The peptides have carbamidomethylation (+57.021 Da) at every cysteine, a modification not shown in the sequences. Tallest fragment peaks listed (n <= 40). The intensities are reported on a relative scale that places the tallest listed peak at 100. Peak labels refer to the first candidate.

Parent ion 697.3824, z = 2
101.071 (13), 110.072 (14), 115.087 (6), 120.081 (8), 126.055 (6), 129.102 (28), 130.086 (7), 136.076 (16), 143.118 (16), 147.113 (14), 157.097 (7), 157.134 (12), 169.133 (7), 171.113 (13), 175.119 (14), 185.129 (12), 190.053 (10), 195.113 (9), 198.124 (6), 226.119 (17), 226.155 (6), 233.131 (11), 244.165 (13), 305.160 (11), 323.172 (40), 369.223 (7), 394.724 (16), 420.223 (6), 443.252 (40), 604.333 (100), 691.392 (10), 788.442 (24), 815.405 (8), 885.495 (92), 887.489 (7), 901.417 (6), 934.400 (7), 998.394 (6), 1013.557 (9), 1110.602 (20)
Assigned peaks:
- imm. Q, 101.071
- y1, 175.119
- int PP, 195.113
- int PQ-CO, 198.124
- int PQ, 226.119
- int PPQ, 323.172
- y3, 369.223
- y7++, 394.724
- int PPQP, 420.223
- y8++, 443.252
- y11++, 604.333
- y6, 691.392
- y7, 788.442
- y8, 885.495
- y9, 1013.557
- y10, 1110.602
ID: VSPPQPPPPQPPR (very strong)
Modifications: none
Molecular formula: C64H100N18O17
Calculated monoisotopic mass: 1392.7514 Da
Matched intensity: 63%
Backbone bonds with an ion: 8 of 12
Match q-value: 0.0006
Organism: Homo sapiens
Precursor neutral mass: 1392.750 Da
Stretches of unproven order: V1-S2, P8-Q10

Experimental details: Taxon: Homo sapiens. Experimental condition: strain: VCaP; material: prostate cancer cell line. Protease for the digest: trypsin. Spectra were recorded on Q Exactive Plus using HCD fragmentation.